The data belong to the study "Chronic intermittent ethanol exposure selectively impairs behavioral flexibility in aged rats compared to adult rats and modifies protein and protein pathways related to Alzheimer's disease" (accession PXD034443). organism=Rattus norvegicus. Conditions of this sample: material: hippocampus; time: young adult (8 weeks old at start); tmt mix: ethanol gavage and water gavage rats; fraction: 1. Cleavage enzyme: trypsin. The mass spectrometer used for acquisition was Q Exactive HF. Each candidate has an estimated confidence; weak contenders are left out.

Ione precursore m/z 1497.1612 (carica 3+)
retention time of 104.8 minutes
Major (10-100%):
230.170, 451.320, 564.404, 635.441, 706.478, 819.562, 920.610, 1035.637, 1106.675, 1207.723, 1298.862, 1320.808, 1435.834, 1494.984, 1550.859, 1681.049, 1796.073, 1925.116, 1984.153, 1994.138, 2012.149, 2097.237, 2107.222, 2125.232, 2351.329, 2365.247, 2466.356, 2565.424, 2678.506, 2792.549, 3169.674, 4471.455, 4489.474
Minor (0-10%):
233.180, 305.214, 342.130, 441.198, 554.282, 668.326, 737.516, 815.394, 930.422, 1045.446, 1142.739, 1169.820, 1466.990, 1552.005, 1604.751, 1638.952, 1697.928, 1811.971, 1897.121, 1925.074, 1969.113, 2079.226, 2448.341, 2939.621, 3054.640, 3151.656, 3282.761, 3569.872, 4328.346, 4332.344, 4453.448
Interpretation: (tmtpro)-K(tmtpro)K(tmtpro)EPVGEDESIPEDVLNFDDLTADTLAALK(tmtpro), probability 99%
Modified residues: a TMTpro tag on the N-terminus, a TMTpro tag on K1, a TMTpro tag on K2 and a TMTpro tag on K30
Elemental formula: C175[13C]28H330N38[15N]8O65
Monoisotopic mass: 4488.4633 Da
Mass error: -0.3 ppm
Share of listed intensity explained: 92%
Backbone bonds with an ion: 27 of 29
Measured neutral mass: 4488.462 Da
Stretches of unproven order: P4-V5, P12-E13
Peak annotations:
305.21 tag ion
342.13 int. PED
441.20 int. PEDV
451.32 y1+
554.28 int. PEDVL
564.40 y2+
635.44 y3+
668.33 int. PEDVLN
706.48 y4+
737.52 b1+
819.56 y5+
920.61 y6+
1035.64 y7+
1106.68 y8+
1169.82 b2+
1207.72 y9+
1298.86 b3+
1320.81 y10+
1435.83 y11+
1466.99 a5+
1494.98 b5+
1550.86 y12+
1552.01 b6+
1681.05 b7+
1697.93 y13+
1796.07 b8+
1811.97 y14+
1897.12 a9+
1925.12 b9+
1984.15 a10+
1994.14 b10-H2O+
2012.15 b10+
2097.24 a11+
2107.22 b11-H2O+
2125.23 b11+
2351.33 b13+
2365.25 y19+
2448.34 b14-H2O+
2466.36 b14+
2565.42 b15+
2678.51 b16+
2792.55 b17+
2939.62 b18+
3054.64 b19+
3151.66 b20-H2O+
3169.67 b20+
3282.76 b21+
3569.87 b24+
4489.47 precursor+